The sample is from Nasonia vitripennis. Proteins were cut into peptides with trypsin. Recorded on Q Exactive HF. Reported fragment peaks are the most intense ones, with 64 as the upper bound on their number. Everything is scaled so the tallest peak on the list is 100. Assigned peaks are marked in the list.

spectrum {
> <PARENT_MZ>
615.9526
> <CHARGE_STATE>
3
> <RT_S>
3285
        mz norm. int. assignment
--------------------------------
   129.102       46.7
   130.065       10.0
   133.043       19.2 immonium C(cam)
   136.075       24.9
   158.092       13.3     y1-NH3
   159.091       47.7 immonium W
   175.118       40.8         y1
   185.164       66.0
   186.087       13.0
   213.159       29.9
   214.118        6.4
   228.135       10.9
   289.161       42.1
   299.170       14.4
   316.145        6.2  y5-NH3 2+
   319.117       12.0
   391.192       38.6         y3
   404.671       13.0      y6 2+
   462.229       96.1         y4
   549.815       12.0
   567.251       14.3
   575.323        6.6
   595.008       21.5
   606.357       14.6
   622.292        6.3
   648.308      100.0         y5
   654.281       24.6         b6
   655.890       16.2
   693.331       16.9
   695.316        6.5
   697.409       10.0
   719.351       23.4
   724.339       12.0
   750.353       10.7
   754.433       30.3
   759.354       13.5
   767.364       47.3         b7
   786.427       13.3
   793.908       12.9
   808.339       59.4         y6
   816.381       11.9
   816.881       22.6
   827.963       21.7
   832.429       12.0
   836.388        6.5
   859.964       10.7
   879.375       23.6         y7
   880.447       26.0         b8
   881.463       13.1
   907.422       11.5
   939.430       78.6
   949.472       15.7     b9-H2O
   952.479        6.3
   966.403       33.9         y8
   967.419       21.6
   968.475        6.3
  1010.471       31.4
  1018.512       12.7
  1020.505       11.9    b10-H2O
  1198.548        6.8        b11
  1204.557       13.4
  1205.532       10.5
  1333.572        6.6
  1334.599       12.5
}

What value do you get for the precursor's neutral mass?
Subtract 1.00728 from the m/z and multiply the result by 3: 1844.836 Da.

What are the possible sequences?
- LSNSHDLLSAC(cam)WASER - very likely

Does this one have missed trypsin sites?
No missed sites.

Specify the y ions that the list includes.
y1, y3, y4, y5, y6, y7 and y8.

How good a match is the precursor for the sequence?
Error in ppm: -6.3 (calculated m/z 615.9565).